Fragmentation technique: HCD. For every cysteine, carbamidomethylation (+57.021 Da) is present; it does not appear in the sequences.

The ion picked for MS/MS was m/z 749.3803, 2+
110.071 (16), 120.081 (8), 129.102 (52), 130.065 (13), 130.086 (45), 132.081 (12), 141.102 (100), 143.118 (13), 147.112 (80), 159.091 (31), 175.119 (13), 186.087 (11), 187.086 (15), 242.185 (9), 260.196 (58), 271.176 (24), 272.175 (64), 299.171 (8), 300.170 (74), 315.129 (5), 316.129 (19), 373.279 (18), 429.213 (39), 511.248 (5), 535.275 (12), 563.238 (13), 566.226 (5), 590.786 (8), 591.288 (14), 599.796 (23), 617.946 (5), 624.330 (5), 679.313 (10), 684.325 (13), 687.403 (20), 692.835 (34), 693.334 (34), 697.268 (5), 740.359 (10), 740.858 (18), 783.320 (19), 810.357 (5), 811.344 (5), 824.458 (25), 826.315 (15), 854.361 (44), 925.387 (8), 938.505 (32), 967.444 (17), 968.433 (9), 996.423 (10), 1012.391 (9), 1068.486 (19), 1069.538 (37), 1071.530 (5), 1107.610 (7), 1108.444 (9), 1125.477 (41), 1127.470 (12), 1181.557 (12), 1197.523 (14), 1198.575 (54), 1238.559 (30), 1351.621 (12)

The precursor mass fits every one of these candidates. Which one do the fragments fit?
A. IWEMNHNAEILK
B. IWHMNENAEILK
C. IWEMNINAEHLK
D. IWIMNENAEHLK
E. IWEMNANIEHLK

IWEMNHNAEILK, candidate A. Matches (b and y ions) = 20 for A, 15 for B, 13 for C, 8 for D and 13 for E.

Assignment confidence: 99%
Peak assignments: {"110.071": "H immonium", "129.102": "y1-H2O", "130.086": "y1-NH3", "147.112": "y1", "159.091": "W immonium", "186.087": "int. NA", "242.185": "y2-H2O", "260.196": "y2", "272.175": "a2", "300.170": "b2", "315.129": "int. NAE", "316.129": "int. WE", "373.279": "y3", "429.213": "b3", "535.275": "y9(2+)", "563.238": "b9(2+)", "590.786": "y10-H2O(2+)", "591.288": "y10-NH3(2+)", "599.796": "y10(2+)", "684.325": "y11-NH3(2+)", "687.403": "y6", "692.835": "y11(2+)", "693.334": "y11(2+) isotope", "740.858": "precursor-NH3(2+)", "811.344": "b6", "824.458": "y7", "925.387": "b7", "938.505": "y8", "968.433": "a8", "996.423": "b8", "1069.538": "y9", "1108.444": "b9-NH3", "1125.477": "b9", "1181.557": "y10-NH3", "1198.575": "y10", "1238.559": "b10", "1351.621": "b11"}